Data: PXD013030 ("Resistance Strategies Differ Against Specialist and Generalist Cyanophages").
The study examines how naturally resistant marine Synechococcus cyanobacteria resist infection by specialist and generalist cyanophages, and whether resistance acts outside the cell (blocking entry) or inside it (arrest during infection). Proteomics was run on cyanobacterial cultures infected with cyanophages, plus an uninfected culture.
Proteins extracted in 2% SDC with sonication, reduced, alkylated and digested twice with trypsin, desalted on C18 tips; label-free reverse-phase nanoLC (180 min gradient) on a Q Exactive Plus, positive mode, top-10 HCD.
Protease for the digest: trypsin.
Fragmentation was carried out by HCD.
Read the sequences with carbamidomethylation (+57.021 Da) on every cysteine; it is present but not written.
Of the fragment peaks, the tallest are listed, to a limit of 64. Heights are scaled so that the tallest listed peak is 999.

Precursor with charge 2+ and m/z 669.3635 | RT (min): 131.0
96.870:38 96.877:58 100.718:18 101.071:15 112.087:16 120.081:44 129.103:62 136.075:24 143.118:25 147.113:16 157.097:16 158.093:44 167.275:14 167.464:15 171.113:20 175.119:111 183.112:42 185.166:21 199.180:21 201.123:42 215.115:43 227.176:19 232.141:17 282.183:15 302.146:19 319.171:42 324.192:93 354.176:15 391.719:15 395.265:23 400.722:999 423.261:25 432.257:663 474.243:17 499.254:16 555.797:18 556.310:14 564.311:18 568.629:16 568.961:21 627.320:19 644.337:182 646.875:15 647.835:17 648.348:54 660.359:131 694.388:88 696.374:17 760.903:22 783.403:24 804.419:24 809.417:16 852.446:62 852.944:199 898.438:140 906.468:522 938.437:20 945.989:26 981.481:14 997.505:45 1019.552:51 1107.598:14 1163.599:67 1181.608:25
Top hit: [Gln->pyro-Glu]-QVLVDRPDLSGR (0.99)
Calculated monoisotopic mass: 1336.7099 Da
Precursor mass error: +1.9 ppm
Intensity explained: 77%
Backbone bonds with an ion: 9 of 11
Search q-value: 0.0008
Peak annotations:
ion	m/z
y1	175.119
y2	232.141
y3	319.171
y4	432.257
y6	644.337
y7 2+	400.722
y10 2+	564.311
b3	324.192
b4	423.261
b6	694.388
b8	906.468
b9	1019.552
b11	1163.599
y1-NH3	158.093
y2-NH3	215.115
y3-NH3	302.146
y7-NH3	783.403
y7-H2O 2+	391.719
y8-NH3	898.438
y9-NH3	997.505
y9-NH3 2+	499.254
y10-NH3 2+	555.797
a2	183.112
a4	395.265
parent-H2O 2+	660.359
int(LS)	201.123
imm(Q)	101.071
imm(R-NH3)	112.087